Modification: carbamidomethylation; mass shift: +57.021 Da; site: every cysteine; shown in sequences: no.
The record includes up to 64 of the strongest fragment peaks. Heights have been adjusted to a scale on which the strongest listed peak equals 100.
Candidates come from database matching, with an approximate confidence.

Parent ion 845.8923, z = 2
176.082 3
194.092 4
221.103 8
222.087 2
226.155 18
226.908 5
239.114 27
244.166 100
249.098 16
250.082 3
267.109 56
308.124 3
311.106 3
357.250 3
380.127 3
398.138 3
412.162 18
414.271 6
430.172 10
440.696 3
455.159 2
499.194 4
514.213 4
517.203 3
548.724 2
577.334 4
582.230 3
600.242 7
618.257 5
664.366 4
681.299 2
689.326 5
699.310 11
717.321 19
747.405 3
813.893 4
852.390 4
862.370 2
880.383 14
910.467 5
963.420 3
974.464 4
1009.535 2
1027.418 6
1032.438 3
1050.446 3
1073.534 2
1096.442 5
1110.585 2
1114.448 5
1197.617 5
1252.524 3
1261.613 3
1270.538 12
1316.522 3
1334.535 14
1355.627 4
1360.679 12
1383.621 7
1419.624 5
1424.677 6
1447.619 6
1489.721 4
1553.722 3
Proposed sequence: HEYSTVYM[Oxidation]SYGIPK [99%]
Calculated monoisotopic mass: 1689.7709 Da
Precursor error: -0.5 ppm
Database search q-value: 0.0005
Measured neutral mass: 1689.770 Da
Stretches of unproven order: P13-K14
Assigned peaks: y2 (244.17); y3 (357.25); y4 (414.27); y5 (577.33); y6 (664.37); y8 (974.46); y9 (1073.53); y11 (1261.61); y12 (1424.68); y13 (1553.72); b2 (267.11); b3 (430.17); b4 (517.20); b5 (618.26); b6 (717.32); b7 (880.38); b7(2+) (440.70); b8 (1027.42); b8(2+) (514.21); b9 (1114.45); b11 (1334.54); b12 (1447.62); y2-18 (226.16); y7-64 (747.41); y8-64 (910.47); y9-64 (1009.54); y10-64 (1110.59); y11-64 (1197.62); y12-64 (1360.68); y13-64 (1489.72); b2-18 (249.10); b3-18 (412.16); b4-18 (499.19); b5-18 (600.24); b6-18 (699.31); b7-18 (862.37); b8-64 (963.42); b9-64 (1050.45); b9-18 (1096.44); b9-18(2+) (548.72); b11-64 (1270.54); b11-18 (1316.52); b12-64 (1383.62); a2 (239.11); a6 (689.33); a7 (852.39); a12 (1419.62); parent-64(2+) (813.89); int SYG (308.12); int YM[Oxidation] (311.11); int YM[Oxidation]S-18 (380.13); int YM[Oxidation]S (398.14); int M[Oxidation]SYG (455.16)

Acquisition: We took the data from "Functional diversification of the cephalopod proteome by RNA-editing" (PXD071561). Species sampled: Doryteuthis pealeii. Digested with trypsin. Tandem mass spectra were obtained on Orbitrap Exploris 480 by means of HCD fragmentation.